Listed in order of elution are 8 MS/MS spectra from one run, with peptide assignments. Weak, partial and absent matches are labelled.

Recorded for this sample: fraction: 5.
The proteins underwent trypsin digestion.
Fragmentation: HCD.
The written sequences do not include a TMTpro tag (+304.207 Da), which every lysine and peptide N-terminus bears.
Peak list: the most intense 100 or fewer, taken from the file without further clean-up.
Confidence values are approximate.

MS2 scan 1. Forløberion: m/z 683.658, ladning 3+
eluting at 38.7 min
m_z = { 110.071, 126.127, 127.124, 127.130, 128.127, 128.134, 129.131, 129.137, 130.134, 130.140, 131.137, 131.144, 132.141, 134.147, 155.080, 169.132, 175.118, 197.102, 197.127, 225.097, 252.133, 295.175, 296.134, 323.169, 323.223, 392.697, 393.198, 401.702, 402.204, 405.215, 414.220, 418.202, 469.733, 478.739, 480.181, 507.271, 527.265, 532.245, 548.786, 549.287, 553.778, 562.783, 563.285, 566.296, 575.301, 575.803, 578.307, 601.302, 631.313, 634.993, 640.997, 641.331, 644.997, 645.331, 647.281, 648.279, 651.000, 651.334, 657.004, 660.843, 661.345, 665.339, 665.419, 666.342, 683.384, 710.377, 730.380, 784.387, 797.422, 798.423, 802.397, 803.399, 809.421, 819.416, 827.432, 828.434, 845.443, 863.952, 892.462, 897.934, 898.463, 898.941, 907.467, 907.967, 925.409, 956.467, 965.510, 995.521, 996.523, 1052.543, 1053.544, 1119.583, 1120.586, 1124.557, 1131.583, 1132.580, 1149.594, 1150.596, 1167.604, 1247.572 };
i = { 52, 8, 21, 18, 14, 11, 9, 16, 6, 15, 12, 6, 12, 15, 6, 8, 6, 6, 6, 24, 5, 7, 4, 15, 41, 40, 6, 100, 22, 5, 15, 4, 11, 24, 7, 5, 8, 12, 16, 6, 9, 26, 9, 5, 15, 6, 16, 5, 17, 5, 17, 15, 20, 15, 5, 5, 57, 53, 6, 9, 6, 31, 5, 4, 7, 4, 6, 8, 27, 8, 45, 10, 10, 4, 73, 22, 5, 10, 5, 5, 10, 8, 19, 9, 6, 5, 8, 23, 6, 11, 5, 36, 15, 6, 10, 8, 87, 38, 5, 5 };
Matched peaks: 175.118 y1 +R; 925.409 y8; 1247.572 y12; 802.397 b5; 401.702 b5²⁺; 956.467 b7 +PG; 478.739 b7²⁺; 527.265 b8²⁺ +P; 1124.557 b9 +A; 562.783 b9²⁺; 660.843 b11²⁺ +PV; 710.377 b12²⁺ +V; 418.202 y4-H3PO4; 532.245 y5-H3PO4; 631.313 y6-H3PO4; 730.380 y7-H3PO4; 827.432 y8-H3PO4; 414.220 y8-H3PO4²⁺; 898.463 y9-H3PO4; 995.521 y10-H3PO4; 1052.543 y11-H3PO4; 1149.594 y12-H3PO4; 575.301 y12-H3PO4²⁺; 784.387 b5-H2O; 392.697 b5-H2O²⁺; 469.733 b7-H2O²⁺; 553.778 b9-H2O²⁺; 651.000 prec-H3PO4³⁺; 155.080 int(PG); 169.132 int(PV-CO); 197.127 int(PV); 252.133 int(PGP); 323.169 int(PGPA); 480.181 int(VVNS(+79.97)); 110.071 imm(H); 126.127 reporter; 127.124 reporter; 127.130 reporter; 128.127 reporter; 128.134 reporter; 129.131 reporter; 129.137 reporter; 130.134 reporter; 130.140 reporter; 131.137 reporter; 131.144 reporter; 132.141 reporter; 134.147 reporter; 393.198 b5-H2O²⁺ M+1; 402.204 b5²⁺ M+1; 563.285 b9²⁺ M+1; 575.803 y12-H3PO4²⁺ M+1; 651.334 prec-H3PO4³⁺ M+1; 661.345 b11²⁺ M+1; 803.399 b5 M+1; 828.434 y8-H3PO4 M+1; 996.523 y10-H3PO4 M+1; 1053.544 y11-H3PO4 M+1; 1150.596 y12-H3PO4 M+1
Peptide call: HSASDPGPAPVVNS(+79.97)SSR (40%); alternatively HSASDPGPAPVVNSSS(+79.97)R (30%); alternatively HSASDPGPAPVVNSS(+79.97)SR (25%)

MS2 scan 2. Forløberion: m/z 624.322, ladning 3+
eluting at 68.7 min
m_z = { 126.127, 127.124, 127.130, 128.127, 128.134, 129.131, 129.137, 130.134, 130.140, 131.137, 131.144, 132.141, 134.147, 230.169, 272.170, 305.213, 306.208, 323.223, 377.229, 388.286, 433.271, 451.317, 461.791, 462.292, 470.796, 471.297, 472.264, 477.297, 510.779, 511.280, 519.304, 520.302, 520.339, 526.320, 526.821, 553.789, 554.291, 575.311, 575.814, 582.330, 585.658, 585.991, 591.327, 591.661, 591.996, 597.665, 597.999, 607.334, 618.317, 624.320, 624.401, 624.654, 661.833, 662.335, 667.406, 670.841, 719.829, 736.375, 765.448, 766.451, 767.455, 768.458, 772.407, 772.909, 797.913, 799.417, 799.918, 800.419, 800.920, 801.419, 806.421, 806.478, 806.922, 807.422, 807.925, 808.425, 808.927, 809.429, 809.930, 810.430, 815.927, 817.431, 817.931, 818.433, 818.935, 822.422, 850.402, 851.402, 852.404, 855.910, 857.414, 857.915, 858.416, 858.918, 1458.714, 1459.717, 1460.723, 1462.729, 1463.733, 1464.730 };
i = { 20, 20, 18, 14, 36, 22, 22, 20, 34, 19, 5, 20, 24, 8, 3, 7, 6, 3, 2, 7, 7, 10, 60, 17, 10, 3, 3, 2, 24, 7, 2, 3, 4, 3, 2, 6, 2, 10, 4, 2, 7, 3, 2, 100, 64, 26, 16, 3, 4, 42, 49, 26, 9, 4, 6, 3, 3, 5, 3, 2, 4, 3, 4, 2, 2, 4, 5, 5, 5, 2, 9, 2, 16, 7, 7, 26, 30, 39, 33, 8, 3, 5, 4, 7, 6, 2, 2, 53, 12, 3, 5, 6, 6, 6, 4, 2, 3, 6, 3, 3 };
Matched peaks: 451.317 y1 +K; 618.317 y2 +S(+79.97); 510.779 y5²⁺ +VRF; 433.271 b1 +Q; 520.302 b2 +S; 607.334 b3 +S; 736.375 b4 +E; 851.402 b5 +D; 553.789 b7²⁺ +VR; 520.339 y2-H3PO4; 667.406 y3-H3PO4; 461.791 y5-H3PO4²⁺; 519.304 y6-H3PO4²⁺; 661.833 b9-H3PO4²⁺; 591.661 prec-H3PO4³⁺; 624.320 prec³⁺; 305.213 whole tag; 126.127 reporter; 127.124 reporter; 127.130 reporter; 128.127 reporter; 128.134 reporter; 129.131 reporter; 129.137 reporter; 130.134 reporter; 130.140 reporter; 131.137 reporter; 131.144 reporter; 132.141 reporter; 134.147 reporter; 462.292 y5-H3PO4²⁺ M+1; 511.280 y5²⁺ M+1; 554.291 b7²⁺ M+1; 591.996 prec-H3PO4³⁺ M+1; 624.654 prec³⁺ M+1; 662.335 b9-H3PO4²⁺ M+1; 852.404 b5 M+1
Peptide call: QSSEDVRFS(+79.97)K (95%)

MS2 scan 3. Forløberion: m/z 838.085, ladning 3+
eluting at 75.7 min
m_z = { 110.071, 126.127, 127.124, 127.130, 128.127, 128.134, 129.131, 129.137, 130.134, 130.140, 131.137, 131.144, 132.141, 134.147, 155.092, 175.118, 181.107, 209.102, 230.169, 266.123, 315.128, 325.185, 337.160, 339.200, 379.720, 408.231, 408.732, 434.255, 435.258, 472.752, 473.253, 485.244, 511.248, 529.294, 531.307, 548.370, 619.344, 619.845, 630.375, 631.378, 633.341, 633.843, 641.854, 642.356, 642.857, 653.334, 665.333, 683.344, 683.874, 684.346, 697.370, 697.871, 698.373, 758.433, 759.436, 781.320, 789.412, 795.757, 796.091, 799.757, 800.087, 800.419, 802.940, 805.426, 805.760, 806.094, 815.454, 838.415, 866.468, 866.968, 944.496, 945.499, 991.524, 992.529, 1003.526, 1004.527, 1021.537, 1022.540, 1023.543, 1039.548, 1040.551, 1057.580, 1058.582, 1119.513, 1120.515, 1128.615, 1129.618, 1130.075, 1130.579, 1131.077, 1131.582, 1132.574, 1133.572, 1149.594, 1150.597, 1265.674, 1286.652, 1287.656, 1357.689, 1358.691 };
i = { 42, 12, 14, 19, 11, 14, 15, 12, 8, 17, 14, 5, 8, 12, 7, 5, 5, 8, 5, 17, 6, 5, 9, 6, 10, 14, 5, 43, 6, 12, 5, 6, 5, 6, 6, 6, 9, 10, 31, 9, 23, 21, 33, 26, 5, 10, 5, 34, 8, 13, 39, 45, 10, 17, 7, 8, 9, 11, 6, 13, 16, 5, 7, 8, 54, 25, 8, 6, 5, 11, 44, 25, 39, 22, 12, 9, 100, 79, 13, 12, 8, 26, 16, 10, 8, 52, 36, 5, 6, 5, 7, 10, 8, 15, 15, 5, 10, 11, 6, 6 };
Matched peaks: 175.118 y1 +R; 781.320 y7; 1119.513 y10 +PLQ; 434.255 b1 +E; 531.307 b2 +P; 630.375 b3 +V; 758.433 b4 +Q; 815.454 b5 +G; 944.496 b6 +E; 1057.580 b7 +I; 1128.615 b8 +A; 1265.674 b9 +H; 633.341 b9²⁺; 697.370 b10²⁺ +Q; 866.468 b13²⁺ +PLQ; 485.244 y5-H3PO4; 683.344 y7-H3PO4; 1021.537 y10-H3PO4; 1149.594 y11-H3PO4; 1286.652 y12-H3PO4; 1357.689 y13-H3PO4; 805.426 prec-H3PO4³⁺; 181.107 int(AH-CO); 209.102 int(AH); 266.123 int(HQ); 315.128 int(QGE); 325.185 int(PVQ); 337.160 int(AHQ); 339.200 int(QPL); 511.248 int(PVQGE); 110.071 imm(H); 126.127 reporter; 127.124 reporter; 127.130 reporter; 128.127 reporter; 128.134 reporter; 129.131 reporter; 129.137 reporter; 130.134 reporter; 130.140 reporter; 131.137 reporter; 131.144 reporter; 132.141 reporter; 134.147 reporter; 435.258 b1 M+1; 631.378 b3 M+1; 633.843 b9²⁺ M+1; 684.346 y7-H3PO4 M+1; 697.871 b10²⁺ M+1; 698.373 b10²⁺ M+2; 759.436 b4 M+1; 945.499 b6 M+1; 1022.540 y10-H3PO4 M+1; 1023.543 y10-H3PO4 M+2; 1058.582 b7 M+1; 1120.515 y10 M+1; 1129.618 b8 M+1; 1150.597 y11-H3PO4 M+1; 1287.656 y12-H3PO4 M+1; 1358.691 y13-H3PO4 M+1
Peptide call: EPVQGEIAHQPLQPTGPS(+79.97)SR (50%); alternatively EPVQGEIAHQPLQPTGPSS(+79.97)R (40%)

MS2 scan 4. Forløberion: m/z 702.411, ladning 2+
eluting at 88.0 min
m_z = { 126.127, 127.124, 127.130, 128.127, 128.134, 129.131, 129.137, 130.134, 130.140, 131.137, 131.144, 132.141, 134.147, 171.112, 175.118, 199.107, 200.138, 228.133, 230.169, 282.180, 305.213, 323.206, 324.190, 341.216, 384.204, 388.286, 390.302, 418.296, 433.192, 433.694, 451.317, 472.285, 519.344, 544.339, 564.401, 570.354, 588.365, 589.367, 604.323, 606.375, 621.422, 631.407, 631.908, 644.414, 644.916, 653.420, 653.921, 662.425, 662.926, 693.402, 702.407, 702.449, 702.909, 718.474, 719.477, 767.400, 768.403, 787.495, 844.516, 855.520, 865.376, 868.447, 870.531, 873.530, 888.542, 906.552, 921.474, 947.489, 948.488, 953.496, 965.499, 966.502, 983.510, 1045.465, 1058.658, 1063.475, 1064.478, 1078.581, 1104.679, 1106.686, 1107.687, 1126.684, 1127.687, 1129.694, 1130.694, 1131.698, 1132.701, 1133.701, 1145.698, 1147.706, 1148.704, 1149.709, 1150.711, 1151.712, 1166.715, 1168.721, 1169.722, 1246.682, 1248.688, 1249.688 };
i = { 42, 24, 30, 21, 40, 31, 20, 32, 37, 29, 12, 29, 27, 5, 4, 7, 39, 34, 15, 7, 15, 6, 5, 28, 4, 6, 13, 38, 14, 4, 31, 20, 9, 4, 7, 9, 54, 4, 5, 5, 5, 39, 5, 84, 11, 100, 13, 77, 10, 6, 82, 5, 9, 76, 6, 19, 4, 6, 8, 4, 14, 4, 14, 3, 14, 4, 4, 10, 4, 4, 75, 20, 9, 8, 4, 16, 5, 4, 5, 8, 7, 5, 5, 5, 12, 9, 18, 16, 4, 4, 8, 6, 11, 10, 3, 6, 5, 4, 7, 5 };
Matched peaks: 451.317 y1 +K; 564.401 y2 +L; 621.422 y3 +G; 718.474 y4 +P; 418.296 b1 +I; 519.344 b2 +T; 953.496 b6; 787.495 y5-H3PO4; 868.447 y5-NH3; 888.542 y6-H3PO4; 588.365 b3-H3PO4; 855.520 b6-H3PO4; 390.302 a1; 653.420 prec-H3PO4²⁺; 693.402 prec-H2O²⁺; 702.407 prec²⁺; 305.213 whole tag; 126.127 reporter; 127.124 reporter; 127.130 reporter; 128.127 reporter; 128.134 reporter; 129.131 reporter; 129.137 reporter; 130.134 reporter; 130.140 reporter; 131.137 reporter; 131.144 reporter; 132.141 reporter; 134.147 reporter; 589.367 b3-H3PO4 M+1; 653.921 prec-H3PO4²⁺ M+1; 702.909 prec²⁺ M+1; 719.477 y4 M+1
Peptide call: ITS(+79.97)PGLK (99%)

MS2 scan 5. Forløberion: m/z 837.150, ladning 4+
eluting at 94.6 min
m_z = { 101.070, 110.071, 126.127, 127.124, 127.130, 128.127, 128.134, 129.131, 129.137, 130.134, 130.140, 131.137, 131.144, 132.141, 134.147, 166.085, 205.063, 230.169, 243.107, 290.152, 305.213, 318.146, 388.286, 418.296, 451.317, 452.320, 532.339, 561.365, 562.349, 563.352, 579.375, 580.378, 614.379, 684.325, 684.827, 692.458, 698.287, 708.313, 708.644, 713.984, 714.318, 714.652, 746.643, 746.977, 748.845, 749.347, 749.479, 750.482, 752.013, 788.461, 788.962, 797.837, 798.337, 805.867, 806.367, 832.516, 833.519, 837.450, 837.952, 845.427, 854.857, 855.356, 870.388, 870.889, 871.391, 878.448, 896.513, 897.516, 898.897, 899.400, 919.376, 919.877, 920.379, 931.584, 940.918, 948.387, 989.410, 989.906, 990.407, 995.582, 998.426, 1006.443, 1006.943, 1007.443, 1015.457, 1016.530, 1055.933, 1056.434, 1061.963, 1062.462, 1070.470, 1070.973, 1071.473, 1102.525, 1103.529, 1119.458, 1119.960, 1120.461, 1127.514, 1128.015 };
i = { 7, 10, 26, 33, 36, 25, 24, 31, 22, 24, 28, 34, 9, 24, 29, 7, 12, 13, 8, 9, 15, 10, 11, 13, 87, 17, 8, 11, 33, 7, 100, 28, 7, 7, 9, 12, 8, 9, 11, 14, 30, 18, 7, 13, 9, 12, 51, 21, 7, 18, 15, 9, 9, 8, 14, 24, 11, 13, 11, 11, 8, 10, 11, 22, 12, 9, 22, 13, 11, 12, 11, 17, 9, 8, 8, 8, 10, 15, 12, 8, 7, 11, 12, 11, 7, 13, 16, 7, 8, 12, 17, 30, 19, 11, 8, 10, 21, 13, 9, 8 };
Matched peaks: 451.317 y1 +K; 579.375 y2 +Q; 692.458 y3 +I; 749.479 y4 +G; 896.513 y5 +M(+15.99); 995.582 y6 +V; 418.296 b1 +L; 532.339 b2 +N; 797.837 b10²⁺; 854.857 b11²⁺ +N; 919.376 b12²⁺ +E; 1119.458 b16²⁺; 561.365 y2-H2O; 562.349 y2-NH3; 832.516 y5-CH4SO; 931.584 y6-CH4SO; 845.427 b5-H3PO4; 1102.525 b7-H3PO4; 684.325 b9-H3PO4²⁺; 748.845 b10-H3PO4²⁺; 805.867 b11-H3PO4²⁺; 870.388 b12-H3PO4²⁺; 898.897 b13-H3PO4²⁺; 989.410 b14-H2O²⁺; 989.906 b14-NH3²⁺; 1006.443 b15-H3PO4²⁺; 1070.470 b16-H3PO4²⁺; 205.063 int(M(+15.99)G); 243.107 int(NQ); 318.146 int(M(+15.99)GI); 101.070 imm(Q); 110.071 imm(H); 305.213 whole tag; 126.127 reporter; 127.124 reporter; 127.130 reporter; 128.127 reporter; 128.134 reporter; 129.131 reporter; 129.137 reporter; 130.134 reporter; 130.140 reporter; 131.137 reporter; 131.144 reporter; 132.141 reporter; 134.147 reporter; 452.320 y1 M+1; 563.352 y2-NH3 M+1; 580.378 y2 M+1; 684.827 b9-H3PO4²⁺ M+1; 749.347 b10-H3PO4²⁺ M+1; 750.482 y4 M+1; 798.337 b10²⁺ M+1; 806.367 b11-H3PO4²⁺ M+1; 833.519 y5-CH4SO M+1; 855.356 b11²⁺ M+1; 870.889 b12-H3PO4²⁺ M+1; 871.391 b12-H3PO4²⁺ M+2; 897.516 y5 M+1; 899.400 b13-H3PO4²⁺ M+1; 919.877 b12²⁺ M+1; 920.379 b12²⁺ M+2; 990.407 b14-NH3²⁺ M+1; 1006.943 b15-H3PO4²⁺ M+1; 1007.443 b15-H3PO4²⁺ M+2; 1070.973 b16-H3PO4²⁺ M+1; 1071.473 b16-H3PO4²⁺ M+2; 1103.529 b7-H3PO4 M+1; 1119.960 b16²⁺ M+1; 1120.461 b16²⁺ M+2
Peptide call: LNES(+79.97)DEQHQENEGTNQLVM(+15.99)GIQK (98%)

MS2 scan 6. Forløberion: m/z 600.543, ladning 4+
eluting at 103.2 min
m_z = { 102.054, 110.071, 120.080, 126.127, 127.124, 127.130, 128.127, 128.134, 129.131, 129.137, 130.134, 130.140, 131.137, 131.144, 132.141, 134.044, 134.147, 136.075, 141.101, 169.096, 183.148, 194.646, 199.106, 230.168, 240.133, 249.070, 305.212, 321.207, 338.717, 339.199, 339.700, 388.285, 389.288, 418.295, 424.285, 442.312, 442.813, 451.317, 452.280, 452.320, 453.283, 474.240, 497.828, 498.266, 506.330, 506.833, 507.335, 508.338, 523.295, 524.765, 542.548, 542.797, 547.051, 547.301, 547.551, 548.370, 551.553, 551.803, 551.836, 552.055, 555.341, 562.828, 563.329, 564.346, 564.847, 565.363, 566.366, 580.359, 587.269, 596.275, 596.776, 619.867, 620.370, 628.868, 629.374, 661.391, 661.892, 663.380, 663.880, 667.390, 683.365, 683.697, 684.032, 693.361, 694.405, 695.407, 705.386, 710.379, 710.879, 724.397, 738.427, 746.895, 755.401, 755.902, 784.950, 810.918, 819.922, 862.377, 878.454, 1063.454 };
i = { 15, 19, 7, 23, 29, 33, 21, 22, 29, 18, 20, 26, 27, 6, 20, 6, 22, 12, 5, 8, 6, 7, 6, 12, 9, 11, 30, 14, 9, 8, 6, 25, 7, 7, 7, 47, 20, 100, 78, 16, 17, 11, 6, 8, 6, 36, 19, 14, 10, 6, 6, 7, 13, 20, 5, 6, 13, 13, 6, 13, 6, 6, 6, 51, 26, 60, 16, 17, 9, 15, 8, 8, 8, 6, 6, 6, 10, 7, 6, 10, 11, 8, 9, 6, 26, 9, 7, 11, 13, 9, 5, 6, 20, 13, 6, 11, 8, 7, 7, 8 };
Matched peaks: 451.317 y1 +K; 442.312 y2²⁺ +K; 506.833 y3²⁺ +E; 564.346 y4²⁺ +D; 628.868 y5²⁺ +E; 452.280 b1 +F; 565.363 b2 +L; 694.405 b3 +E; 497.828 y3-H2O²⁺; 555.341 y4-H2O²⁺; 619.867 y5-H2O²⁺; 663.380 y6-H3PO4²⁺; 878.454 b5-H3PO4; 424.285 a1; 102.054 imm(E); 120.080 imm(F); 305.212 whole tag; 126.127 reporter; 127.124 reporter; 127.130 reporter; 128.127 reporter; 128.134 reporter; 129.131 reporter; 129.137 reporter; 130.134 reporter; 130.140 reporter; 131.137 reporter; 131.144 reporter; 132.141 reporter; 134.147 reporter; 442.813 y2²⁺ M+1; 452.320 y1 M+1; 453.283 b1 M+1; 507.335 y3²⁺ M+1; 564.847 y4²⁺ M+1; 566.366 b2 M+1; 620.370 y5-H2O²⁺ M+1; 629.374 y5²⁺ M+1; 663.880 y6-H3PO4²⁺ M+1; 695.407 b3 M+1
Peptide call: FLES(+79.97)DS(+79.97)EDEKK (95%)

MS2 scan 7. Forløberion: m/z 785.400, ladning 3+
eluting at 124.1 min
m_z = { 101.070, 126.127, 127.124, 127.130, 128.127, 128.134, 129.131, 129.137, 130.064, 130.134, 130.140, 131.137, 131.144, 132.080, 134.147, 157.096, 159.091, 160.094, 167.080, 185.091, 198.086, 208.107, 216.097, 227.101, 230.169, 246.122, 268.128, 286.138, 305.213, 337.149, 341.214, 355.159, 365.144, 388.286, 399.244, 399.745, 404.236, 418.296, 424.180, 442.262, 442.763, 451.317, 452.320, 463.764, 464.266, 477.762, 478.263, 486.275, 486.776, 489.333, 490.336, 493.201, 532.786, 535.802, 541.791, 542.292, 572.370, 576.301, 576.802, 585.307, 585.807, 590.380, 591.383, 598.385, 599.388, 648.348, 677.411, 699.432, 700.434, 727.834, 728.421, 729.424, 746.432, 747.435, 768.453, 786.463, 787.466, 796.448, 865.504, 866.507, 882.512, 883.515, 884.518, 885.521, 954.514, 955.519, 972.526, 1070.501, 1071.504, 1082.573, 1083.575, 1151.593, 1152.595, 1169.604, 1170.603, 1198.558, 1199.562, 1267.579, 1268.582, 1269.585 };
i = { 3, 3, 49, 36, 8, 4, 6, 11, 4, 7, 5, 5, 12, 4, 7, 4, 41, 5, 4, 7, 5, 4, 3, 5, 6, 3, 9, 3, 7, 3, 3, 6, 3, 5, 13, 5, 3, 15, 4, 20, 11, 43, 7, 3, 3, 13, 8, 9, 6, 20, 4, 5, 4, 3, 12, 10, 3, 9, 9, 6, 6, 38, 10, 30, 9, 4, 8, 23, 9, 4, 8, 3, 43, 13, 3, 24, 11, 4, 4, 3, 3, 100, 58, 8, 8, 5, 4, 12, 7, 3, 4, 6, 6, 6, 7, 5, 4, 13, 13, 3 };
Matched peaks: 451.317 y1 +K; 598.385 y2 +F; 699.432 y3 +T; 883.515 y5 +PS; 442.262 y5²⁺; 418.296 b1 +L; 489.333 b2 +A; 590.380 b3 +T; 677.411 b4 +S; 1070.501 b7 +S(+79.97)PE; 1198.558 b8 +Q; 341.214 y3-H2O²⁺; 768.453 y4-H2O; 865.504 y5-H2O; 572.370 b3-H2O; 746.432 b5-H3PO4; 972.526 b7-H3PO4; 1267.579 b9-H2O; 157.096 int(PS-CO); 167.080 int(PS-H2O); 185.091 int(PS); 198.086 int(QS-H2O); 216.097 int(QS); 227.101 int(PE); 268.128 int(PST-H2O); 286.138 int(PST); 337.149 int(PEQ-H2O); 355.159 int(PEQ); 101.070 imm(Q); 159.091 imm(W); 305.213 whole tag; 126.127 reporter; 127.124 reporter; 127.130 reporter; 128.127 reporter; 128.134 reporter; 129.131 reporter; 129.137 reporter; 130.134 reporter; 130.140 reporter; 131.137 reporter; 131.144 reporter; 134.147 reporter; 160.094 imm(W) M+1; 442.763 y5²⁺ M+1; 452.320 y1 M+1; 490.336 b2 M+1; 591.383 b3 M+1; 599.388 y2 M+1; 700.434 y3 M+1; 747.435 b5-H3PO4 M+1; 866.507 y5-H2O M+1; 884.518 y5 M+1; 885.521 y5 M+2; 1071.504 b7 M+1; 1199.562 b8 M+1; 1268.582 b9-H2O M+1; 1269.585 b9-H2O M+2
Peptide call: LATSS(+79.97)PEQSWPSTFK (99%)

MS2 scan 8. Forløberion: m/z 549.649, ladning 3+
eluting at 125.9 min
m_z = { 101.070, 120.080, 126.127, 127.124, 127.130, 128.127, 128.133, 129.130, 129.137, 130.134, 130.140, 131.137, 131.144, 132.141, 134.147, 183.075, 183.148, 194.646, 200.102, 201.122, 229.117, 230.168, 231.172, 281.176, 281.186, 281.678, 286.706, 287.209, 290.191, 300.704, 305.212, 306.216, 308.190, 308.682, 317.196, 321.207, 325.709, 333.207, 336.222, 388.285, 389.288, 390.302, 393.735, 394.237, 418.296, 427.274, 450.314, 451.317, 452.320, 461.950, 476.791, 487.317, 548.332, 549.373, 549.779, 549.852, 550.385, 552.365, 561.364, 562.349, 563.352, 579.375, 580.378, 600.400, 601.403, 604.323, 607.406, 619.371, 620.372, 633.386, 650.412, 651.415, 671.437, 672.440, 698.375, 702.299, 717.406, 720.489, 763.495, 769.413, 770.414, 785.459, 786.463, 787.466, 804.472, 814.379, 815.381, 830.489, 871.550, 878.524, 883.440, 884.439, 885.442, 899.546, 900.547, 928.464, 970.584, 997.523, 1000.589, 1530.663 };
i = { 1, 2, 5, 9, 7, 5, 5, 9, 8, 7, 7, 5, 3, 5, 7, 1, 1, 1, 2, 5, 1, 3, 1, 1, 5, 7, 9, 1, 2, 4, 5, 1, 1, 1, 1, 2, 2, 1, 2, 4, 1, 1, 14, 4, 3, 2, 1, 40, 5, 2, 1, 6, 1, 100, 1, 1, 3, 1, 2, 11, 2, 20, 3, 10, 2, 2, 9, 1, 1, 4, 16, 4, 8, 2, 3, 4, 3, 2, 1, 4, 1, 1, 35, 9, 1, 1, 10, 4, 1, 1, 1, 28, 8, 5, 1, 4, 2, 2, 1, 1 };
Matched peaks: 451.317 y1 +K; 579.375 y2 +Q; 290.191 y2²⁺; 650.412 y3 +A; 325.709 y3²⁺; 763.495 y4 +I; 878.524 y5 +D; 418.296 b1 +I; 698.375 b3 +S(+79.97)L; 769.413 b4 +A; 884.439 b5 +D; 997.523 b6 +I; 561.364 y2-H2O; 562.349 y2-NH3; 281.678 y2-NH3²⁺; 633.386 y3-NH3; 317.196 y3-NH3²⁺; 487.317 b2-H3PO4; 600.400 b3-H3PO4; 671.437 b4-H3PO4; 786.463 b5-H3PO4; 899.546 b6-H3PO4; 970.584 b7-H3PO4; 390.302 a1; 200.102 int(AQ); 201.122 int(DI-CO); 229.117 int(DI); 101.070 imm(Q); 305.212 whole tag; 126.127 reporter; 127.124 reporter; 127.130 reporter; 128.127 reporter; 128.133 reporter; 129.130 reporter; 129.137 reporter; 130.134 reporter; 130.140 reporter; 131.137 reporter; 131.144 reporter; 132.141 reporter; 134.147 reporter; 306.216 whole tag M+1; 452.320 y1 M+1; 563.352 y2-NH3 M+1; 580.378 y2 M+1; 601.403 b3-H3PO4 M+1; 651.415 y3 M+1; 672.440 b4-H3PO4 M+1; 770.414 b4 M+1; 787.466 b5-H3PO4 M+1; 885.442 b5 M+1; 900.547 b6-H3PO4 M+1
Peptide call: IS(+79.97)LADIAQK (99%)